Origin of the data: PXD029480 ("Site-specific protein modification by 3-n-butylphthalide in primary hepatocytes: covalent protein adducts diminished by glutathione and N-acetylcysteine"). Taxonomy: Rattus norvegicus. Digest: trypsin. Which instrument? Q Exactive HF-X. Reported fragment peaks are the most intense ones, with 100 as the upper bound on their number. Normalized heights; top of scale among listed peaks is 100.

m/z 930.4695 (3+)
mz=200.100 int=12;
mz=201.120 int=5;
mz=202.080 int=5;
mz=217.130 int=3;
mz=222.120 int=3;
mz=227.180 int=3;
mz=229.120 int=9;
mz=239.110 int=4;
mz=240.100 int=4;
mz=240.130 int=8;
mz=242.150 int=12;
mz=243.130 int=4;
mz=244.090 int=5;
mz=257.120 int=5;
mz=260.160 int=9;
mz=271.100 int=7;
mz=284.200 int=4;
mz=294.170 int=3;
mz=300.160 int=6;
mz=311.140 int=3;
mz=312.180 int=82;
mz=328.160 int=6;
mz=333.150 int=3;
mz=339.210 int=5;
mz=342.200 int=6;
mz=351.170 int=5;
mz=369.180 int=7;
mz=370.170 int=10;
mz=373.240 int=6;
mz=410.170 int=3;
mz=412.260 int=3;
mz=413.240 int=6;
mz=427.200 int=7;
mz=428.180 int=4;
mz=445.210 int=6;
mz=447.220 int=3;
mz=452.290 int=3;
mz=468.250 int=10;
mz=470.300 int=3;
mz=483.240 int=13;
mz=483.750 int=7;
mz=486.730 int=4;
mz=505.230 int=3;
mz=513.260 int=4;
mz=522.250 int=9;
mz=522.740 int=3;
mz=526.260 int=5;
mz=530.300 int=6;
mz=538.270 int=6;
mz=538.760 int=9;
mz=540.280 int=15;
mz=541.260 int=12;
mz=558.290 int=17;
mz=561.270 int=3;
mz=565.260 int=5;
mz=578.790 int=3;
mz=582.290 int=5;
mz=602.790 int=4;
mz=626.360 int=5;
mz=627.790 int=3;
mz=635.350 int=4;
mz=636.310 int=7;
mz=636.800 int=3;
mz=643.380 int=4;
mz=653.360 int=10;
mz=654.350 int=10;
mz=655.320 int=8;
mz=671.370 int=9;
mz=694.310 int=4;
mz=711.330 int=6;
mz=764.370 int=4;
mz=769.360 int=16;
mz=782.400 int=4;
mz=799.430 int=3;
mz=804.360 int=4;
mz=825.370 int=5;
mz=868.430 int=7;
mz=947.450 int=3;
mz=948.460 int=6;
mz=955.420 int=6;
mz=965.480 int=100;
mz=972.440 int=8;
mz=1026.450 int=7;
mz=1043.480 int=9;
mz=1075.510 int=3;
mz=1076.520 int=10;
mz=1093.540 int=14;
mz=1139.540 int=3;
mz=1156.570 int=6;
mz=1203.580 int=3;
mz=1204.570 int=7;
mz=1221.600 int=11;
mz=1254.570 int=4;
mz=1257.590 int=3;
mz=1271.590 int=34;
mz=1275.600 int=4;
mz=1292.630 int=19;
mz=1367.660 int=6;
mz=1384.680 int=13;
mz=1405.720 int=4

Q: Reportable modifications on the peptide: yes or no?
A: Yes, namely cyclisation to pyroglutamate on the N-terminus.

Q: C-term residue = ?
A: R, that is, arginine.

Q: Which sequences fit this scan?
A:
1. [Gln->pyro-Glu]-QKEVNENFAIDLIAQQPVNEVDHR (99%)

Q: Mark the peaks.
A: b2-H2O = 222.120 | int EV = 229.120 | b2 = 240.130 | y2-H2O = 294.170 | y2 = 312.180 | y5 2+ = 328.160 | int IDL = 342.200 | b3-H2O = 351.170 | b3 = 369.180 | int AIDL = 413.240 | y3 = 427.200 | b4 = 468.250 | y8 2+ = 483.240 | b8 2+ = 486.730 | b9 2+ = 522.250 | y9-H2O 2+ = 538.270 | y9-NH3 2+ = 538.760 | b5-NH3 = 565.260 | b10 2+ = 578.790 | b5 = 582.290 | y10-NH3 2+ = 602.790 | b11-NH3 2+ = 627.790 | b11 2+ = 636.310 | y5 = 655.320 | b6-NH3 = 694.310 | b6 = 711.330 | y6 = 769.360 | b7 = 825.370 | y7 = 868.430 | y8-NH3 = 948.460 | b8-NH3 = 955.420 | y8 = 965.480 | b8 = 972.440 | b9-NH3 = 1026.450 | b9 = 1043.480 | y9-H2O = 1075.510 | y9-NH3 = 1076.520 | y9 = 1093.540 | b10-NH3 = 1139.540 | b10 = 1156.570 | y10-H2O = 1203.580 | y10-NH3 = 1204.570 | y10 = 1221.600 | b11-NH3 = 1254.570 | b11 = 1271.590 | y11-NH3 = 1275.600 | y11 = 1292.630 | b12-NH3 = 1367.660 | b12 = 1384.680 | y12 = 1405.720